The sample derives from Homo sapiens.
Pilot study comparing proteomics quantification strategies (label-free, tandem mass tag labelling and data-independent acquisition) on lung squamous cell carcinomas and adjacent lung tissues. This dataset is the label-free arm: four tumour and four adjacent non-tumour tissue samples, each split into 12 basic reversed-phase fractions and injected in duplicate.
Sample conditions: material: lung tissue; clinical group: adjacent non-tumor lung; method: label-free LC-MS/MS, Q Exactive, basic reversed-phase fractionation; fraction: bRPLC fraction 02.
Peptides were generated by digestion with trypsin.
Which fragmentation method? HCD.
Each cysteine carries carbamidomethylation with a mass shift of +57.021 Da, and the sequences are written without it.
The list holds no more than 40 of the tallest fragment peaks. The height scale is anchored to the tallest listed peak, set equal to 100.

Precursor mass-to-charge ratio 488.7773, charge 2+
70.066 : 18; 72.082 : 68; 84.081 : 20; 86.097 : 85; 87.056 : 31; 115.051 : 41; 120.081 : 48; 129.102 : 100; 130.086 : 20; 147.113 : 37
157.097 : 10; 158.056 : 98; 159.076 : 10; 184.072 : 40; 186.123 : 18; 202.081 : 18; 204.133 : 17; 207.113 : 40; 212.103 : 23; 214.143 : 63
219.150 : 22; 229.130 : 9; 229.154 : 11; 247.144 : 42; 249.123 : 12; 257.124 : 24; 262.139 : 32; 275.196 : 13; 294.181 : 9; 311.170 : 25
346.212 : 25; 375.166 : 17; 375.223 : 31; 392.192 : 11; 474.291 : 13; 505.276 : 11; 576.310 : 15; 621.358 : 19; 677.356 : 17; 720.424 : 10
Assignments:
147.113 y1
262.139 y2
375.223 y3
474.291 y4
621.358 y5
720.424 y6
158.056 b1
257.124 b2
129.102 y1-H2O
130.086 y1-NH3
229.130 a2
219.150 VF-CO internal
247.144 VF internal
346.212 VVF internal
72.082 imm V
84.081 imm K-NH3
86.097 imm L/I
87.056 imm N
120.081 imm F
Putative IDs:
  [+43.0058]-NVVFVIDK (confidence 0.99)
Modified residues: carbamylation on the N-terminus | Formula: C45H73N11O13 | Matched intensity: 62% | Backbone bonds with an ion: 7 of 7 | Protein's organism: Homo sapiens | Measured neutral mass: 975.540 Da | Order not shown by the fragments: none